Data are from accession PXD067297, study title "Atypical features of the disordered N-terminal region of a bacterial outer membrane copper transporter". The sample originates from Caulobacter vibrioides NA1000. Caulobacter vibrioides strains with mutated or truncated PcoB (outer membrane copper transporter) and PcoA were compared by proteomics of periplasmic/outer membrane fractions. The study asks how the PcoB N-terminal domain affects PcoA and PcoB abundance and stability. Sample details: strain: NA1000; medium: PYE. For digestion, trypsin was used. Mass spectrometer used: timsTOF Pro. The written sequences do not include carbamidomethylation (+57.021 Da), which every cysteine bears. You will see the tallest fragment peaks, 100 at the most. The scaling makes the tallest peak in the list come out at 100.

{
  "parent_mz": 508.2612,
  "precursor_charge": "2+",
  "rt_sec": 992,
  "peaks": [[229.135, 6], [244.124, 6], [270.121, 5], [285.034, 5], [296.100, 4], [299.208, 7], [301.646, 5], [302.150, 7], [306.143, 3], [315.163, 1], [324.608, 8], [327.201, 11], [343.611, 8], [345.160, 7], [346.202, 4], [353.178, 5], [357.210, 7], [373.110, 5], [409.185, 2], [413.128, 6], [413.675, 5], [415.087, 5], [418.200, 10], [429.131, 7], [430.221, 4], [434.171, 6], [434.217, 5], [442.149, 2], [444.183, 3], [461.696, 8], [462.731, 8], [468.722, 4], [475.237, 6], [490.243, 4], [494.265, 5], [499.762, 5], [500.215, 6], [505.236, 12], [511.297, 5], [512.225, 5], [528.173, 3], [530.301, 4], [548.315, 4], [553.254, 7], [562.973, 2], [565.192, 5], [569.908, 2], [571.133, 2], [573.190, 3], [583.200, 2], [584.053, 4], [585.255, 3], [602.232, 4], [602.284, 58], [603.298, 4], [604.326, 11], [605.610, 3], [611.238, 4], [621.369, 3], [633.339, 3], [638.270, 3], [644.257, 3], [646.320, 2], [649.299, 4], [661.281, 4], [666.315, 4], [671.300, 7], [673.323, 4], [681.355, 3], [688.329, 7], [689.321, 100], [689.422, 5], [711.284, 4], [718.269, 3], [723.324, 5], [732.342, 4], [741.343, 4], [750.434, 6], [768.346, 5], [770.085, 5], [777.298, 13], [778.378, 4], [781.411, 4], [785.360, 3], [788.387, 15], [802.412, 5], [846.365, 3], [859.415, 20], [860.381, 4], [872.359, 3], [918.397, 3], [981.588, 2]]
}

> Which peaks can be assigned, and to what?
{"418.200": "y4", "505.236": "y5 +S", "602.284": "y6 +P", "301.646": "y6²⁺", "689.321": "y7 +S", "345.160": "y7²⁺", "788.387": "y8 +V", "859.415": "y9 +A", "430.221": "y9²⁺", "327.201": "b4", "511.297": "b6 +SP", "585.255": "y6-NH3", "671.300": "y7-H2O", "299.208": "a4", "357.210": "internal VAVS"}

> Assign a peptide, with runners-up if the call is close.
GVAVSPSGEGR [0.99]

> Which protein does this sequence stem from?
Pyocin large subunit family protein (CCNA_03826, A0A0H3CE66), residues 44 to 54.

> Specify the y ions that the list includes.
y4, y5, y6, y7, y8 and y9.

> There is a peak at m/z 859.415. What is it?
m/z 859.415 = y9; the last 9 residues (AVSPSGEGR), charge 1+.